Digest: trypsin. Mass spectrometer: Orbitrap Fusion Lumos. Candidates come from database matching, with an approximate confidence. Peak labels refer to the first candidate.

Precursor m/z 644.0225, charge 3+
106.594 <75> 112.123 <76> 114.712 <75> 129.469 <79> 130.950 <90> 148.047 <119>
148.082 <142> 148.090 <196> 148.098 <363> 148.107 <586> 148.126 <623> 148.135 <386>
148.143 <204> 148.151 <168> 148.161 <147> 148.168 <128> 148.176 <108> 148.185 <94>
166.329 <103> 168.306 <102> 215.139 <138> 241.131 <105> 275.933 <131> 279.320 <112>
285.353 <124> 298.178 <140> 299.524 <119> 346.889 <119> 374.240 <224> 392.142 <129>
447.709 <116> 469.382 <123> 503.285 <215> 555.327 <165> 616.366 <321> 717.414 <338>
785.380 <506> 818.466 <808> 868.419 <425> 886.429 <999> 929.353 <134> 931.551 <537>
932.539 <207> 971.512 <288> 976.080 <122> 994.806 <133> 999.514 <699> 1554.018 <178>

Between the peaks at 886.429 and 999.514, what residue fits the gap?
Observed 113.085, residue mass 113.084, matched to leucine or isoleucine (L/I).

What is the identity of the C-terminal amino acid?
Lysine, i.e. K.

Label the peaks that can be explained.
[(374.240, "y3 +NLK"), (503.285, "y4 +E"), (616.366, "y5 +L"), (717.414, "y6 +T"), (818.466, "y7 +T"), (931.551, "y8 +I"), (555.327, "b5"), (785.380, "b7 +DD"), (886.429, "b8 +T"), (999.514, "b9 +I"), (868.419, "b8-H2O"), (215.139, "internal TI")]

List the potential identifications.
GRILDDDTIITTLENLK - near certain, 99%

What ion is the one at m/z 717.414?
The peak at m/z 717.414 is the ion y6, which here means the last 6 residues (TLENLK), charge 1+.

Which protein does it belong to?
Cytoplasmic dynein 1 heavy chain 1 (DYNC1H1, Q14204), residues 3758 to 3774.

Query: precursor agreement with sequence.
By calculation the m/z is 644.0212, which means an error of +2.0 ppm.